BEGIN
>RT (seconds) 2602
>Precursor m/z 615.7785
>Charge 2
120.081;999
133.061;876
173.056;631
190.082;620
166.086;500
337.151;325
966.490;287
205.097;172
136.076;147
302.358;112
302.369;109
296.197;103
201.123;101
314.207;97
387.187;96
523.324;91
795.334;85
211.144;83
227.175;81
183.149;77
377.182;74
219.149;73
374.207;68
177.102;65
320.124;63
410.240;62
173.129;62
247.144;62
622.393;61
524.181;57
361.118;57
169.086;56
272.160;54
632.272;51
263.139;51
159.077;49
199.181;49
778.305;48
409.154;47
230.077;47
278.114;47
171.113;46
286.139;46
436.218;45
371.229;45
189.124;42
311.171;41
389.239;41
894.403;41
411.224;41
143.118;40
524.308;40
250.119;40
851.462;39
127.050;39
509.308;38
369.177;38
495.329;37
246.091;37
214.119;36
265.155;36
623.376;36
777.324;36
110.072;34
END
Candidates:
  TGLDMNYVFGN: firm, 99%
Modified residues: none
Formula: C54H79N13O18S
Precursor error: +3.1 ppm
Matched intensity: 66%
Bond coverage: 8 of 10
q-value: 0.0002
Precursor neutral mass: 1229.542 Da
Order taken from the database: T1-G2, M5-N6
Peak annotations: 133.06: y1 +N; 190.08: y2 +G; 337.15: y3 +F; 436.22: y4 +V; 159.08: b2 +TG; 272.16: b3 +L; 387.19: b4 +D; 632.27: b6 +MN; 795.33: b7 +Y; 894.40: b8 +V; 173.06: y2-NH3; 320.12: y3-NH3; 369.18: b4-H2O; 777.32: b7-H2O; 778.31: b7-NH3; 143.12: internal GL-CO; 171.11: internal GL; 177.10: internal FG-CO; 205.10: internal FG; 219.15: internal VF-CO; 246.09: internal MN; 247.14: internal VF; 250.12: internal NY-CO; 263.14: internal YV; 278.11: internal NY; 286.14: internal GLD; 361.12: internal DMN; 377.18: internal NYV; 409.15: internal MNY; 524.18: internal DMNY; 120.08: immonium F; 136.08: immonium Y

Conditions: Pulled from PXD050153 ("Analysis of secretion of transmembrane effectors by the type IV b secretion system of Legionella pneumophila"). Species sampled: Legionella pneumophila. Cleaved with trypsin. The measurements used Q Exactive as the mass spectrometer and HCD for fragmentation.